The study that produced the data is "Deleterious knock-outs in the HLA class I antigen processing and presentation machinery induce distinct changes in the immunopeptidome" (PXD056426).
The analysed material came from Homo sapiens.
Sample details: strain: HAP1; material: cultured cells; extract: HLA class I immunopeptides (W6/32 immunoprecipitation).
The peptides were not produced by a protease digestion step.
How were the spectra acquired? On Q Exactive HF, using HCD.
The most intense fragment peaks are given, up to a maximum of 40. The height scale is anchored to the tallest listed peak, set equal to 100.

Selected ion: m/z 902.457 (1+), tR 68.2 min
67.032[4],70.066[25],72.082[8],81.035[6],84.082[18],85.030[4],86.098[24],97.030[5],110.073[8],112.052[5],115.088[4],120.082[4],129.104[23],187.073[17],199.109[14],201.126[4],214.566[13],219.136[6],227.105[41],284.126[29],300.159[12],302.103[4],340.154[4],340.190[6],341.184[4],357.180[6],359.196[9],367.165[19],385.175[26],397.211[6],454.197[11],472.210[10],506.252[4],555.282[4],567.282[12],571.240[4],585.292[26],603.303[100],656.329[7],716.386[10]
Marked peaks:
ion	m/z
y2 +SI	219.136
y5 +EGT	506.252
y6 +P	603.303
y7 +L	716.386
b2 +GE	187.073
b3 +L	300.159
b4 +P	397.211
y2-H2O	201.126
y4-H2O	359.196
y6-H2O	585.292
PE-CO internal	199.109
PE internal	227.105
PEG internal	284.126
ELP internal	340.190
PEGT internal	385.175
PEGTS internal	472.210
immonium P	70.066
immonium L/I	86.098
Call: GELPEGTSI, 0.95
Chemical formula: C38H63N9O16
Monoisotopic mass: 901.4393 Da
Share of listed intensity explained: 68%
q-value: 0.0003
Protein match: Transcriptional regulator protein Pur-beta (PURB, Q96QR8)
Position in protein: 217-225
Measured neutral mass: 901.450 Da
Residues whose order the peaks leave open: G1-E2, E5-T7, S8-I9